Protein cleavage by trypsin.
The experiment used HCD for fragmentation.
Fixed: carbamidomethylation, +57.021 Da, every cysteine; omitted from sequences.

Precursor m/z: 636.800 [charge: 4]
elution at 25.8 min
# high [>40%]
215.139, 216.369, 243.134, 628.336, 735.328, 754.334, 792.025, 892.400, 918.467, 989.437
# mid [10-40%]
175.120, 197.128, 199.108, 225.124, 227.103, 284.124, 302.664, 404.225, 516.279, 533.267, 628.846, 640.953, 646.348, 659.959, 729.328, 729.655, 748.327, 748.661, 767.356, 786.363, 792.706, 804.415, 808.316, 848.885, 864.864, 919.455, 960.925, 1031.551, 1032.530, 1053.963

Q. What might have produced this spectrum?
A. GILGPEGHSYSRPEECEIEATGR
Match confidence: firm, 99%

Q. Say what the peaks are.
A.
175.120: y1
404.225: y4
533.267: y5
646.348: y6
767.356: y13 2+
848.885: y14 2+
892.400: y15 2+
960.925: y16 2+
640.953: y16 3+
989.437: y17 2+
659.959: y17 3+
1053.963: y18 2+
735.328: y19 3+
754.334: y20 3+
792.025: y21 3+
628.336: y6-H2O
199.108: int. PE-CO
215.139: int. EI-CO
225.124: int. EI-H2O
227.103: int. PE
243.134: int. EI
284.124: int. GPE

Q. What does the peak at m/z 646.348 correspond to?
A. m/z 646.348 corresponds to y6, i.e. the last 6 residues (IEATGR), charge 1+.